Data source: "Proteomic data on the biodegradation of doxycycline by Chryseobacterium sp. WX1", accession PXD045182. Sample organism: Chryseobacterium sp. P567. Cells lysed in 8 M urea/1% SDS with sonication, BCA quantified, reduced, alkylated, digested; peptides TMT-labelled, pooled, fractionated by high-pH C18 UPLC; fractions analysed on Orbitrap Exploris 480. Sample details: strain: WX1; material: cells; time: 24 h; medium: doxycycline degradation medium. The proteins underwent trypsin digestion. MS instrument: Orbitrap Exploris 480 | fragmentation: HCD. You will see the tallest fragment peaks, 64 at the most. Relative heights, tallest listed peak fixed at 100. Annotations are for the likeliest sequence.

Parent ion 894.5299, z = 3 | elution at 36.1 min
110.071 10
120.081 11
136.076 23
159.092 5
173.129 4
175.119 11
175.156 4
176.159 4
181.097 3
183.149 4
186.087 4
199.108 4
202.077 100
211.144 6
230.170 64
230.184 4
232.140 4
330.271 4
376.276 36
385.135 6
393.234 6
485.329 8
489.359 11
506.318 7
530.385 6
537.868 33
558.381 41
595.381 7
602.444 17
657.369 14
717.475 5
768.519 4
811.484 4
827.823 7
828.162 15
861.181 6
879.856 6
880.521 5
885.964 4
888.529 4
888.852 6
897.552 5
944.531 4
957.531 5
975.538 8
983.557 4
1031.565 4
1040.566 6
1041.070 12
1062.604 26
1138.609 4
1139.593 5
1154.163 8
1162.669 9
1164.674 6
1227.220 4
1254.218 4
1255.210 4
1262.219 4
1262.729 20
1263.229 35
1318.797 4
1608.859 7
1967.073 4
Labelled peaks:
376.276 → y1
489.359 → y2
602.444 → y3
717.475 → y4
537.868 → y5(2+)
595.381 → y6(2+)
1318.797 → y7
811.484 → y10(2+)
957.531 → y12(2+)
1062.604 → y14(2+)
827.823 → y15(3+)
558.381 → b3
768.519 → b5
1040.566 → b14(2+)
1031.565 → b14-H2O(2+)
173.129 → a2
530.385 → a3
888.529 → p-H2O(3+)
888.852 → p-NH3(3+)
120.081 → immonium F
136.076 → immonium Y
230.170 → tag ion
828.162 → y15(3+) M+1
1041.070 → b14(2+) M+1
Likeliest peptide: TVK(tmt)PLEYGFVEDK(tmt)DILK(tmt)
Reliability: firm, 99%
Next best: -
Mods: a TMT 6/10/11-plex tag on K3, a TMT 6/10/11-plex tag on K13 and a TMT 6/10/11-plex tag on K17 | Monoisotopic mass: 2680.5660 Da | Share of listed intensity explained: 49% | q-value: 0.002 | Source protein: Gliding motility protein GldN (gldN, A0A5R9PSZ0)